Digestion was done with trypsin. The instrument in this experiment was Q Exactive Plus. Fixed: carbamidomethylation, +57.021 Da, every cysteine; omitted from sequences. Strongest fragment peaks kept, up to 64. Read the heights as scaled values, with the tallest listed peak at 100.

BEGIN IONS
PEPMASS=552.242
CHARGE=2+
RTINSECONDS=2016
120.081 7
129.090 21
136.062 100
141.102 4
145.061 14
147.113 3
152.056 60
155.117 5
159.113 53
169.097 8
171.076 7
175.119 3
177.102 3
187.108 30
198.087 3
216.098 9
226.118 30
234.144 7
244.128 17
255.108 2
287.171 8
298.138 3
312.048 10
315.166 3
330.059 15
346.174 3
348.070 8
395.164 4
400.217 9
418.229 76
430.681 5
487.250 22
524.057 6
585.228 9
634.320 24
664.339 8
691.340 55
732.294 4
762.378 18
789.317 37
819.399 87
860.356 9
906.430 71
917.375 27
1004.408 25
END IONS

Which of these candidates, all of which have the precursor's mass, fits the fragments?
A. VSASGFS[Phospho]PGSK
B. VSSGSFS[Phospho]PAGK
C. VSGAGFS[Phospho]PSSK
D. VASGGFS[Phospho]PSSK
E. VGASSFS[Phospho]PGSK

C, VSGAGFS[Phospho]PSSK. b and y ions matched: 5 for A, 4 for B, 14 for C, 9 for D and 6 for E.

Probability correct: 0.98
Peak labels:
147.113 → y1
234.144 → y2
418.229 → y4
585.228 → y5
732.294 → y6
789.317 → y7
395.164 → y7^2
860.356 → y8
430.681 → y8^2
917.375 → y9
1004.408 → y10
187.108 → b2
244.128 → b3
315.166 → b4
400.217 → y4-H2O
487.250 → y5-H3PO4
634.320 → y6-H3PO4
691.340 → y7-H3PO4
346.174 → y7-H3PO4^2
762.378 → y8-H3PO4
819.399 → y9-H3PO4
906.430 → y10-H3PO4
169.097 → b2-H2O
226.118 → b3-H2O
159.113 → a2
287.171 → a4
145.061 → internal SG
198.087 → internal SGA-H2O
216.098 → internal SGA
120.081 → F immonium